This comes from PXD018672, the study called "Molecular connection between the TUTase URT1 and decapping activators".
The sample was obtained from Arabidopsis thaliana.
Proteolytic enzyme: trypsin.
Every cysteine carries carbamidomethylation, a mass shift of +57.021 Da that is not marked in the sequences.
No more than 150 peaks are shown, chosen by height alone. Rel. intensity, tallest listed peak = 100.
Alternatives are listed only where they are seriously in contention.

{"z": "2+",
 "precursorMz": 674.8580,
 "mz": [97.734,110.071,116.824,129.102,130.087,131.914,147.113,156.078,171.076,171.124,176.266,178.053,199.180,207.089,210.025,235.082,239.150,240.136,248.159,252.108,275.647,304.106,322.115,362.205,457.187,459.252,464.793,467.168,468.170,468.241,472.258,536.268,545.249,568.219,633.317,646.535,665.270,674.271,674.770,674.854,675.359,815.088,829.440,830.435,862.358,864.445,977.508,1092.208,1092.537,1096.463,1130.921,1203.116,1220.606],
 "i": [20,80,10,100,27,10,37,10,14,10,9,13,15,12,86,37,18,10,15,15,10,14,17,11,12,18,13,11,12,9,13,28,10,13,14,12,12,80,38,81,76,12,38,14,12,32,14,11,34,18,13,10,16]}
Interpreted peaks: y1 (147.113); y2 (248.159); y3 (362.205); y5 (536.268); y8 (864.445); y9 (977.508); y10 (1092.537); y11 (1220.606); y1-H2O (129.102); y1-NH3 (130.087); b2-H2O (239.150); b2-NH3 (240.136); b4-NH3 (468.241); precursor++ (674.854); precursor++ isotope (675.359)
Proposed peptide: KQDISQISSNTK
ID confidence: 99%
Other possibilities: none
Theoretical neutral mass: 1347.6994 Da
Error: +1.5 ppm
Explained intensity: 40%
Bonds covered: 8 of 11
Precursor neutral mass: 1347.701 Da
Order not fixed by the main ion series: S5-I7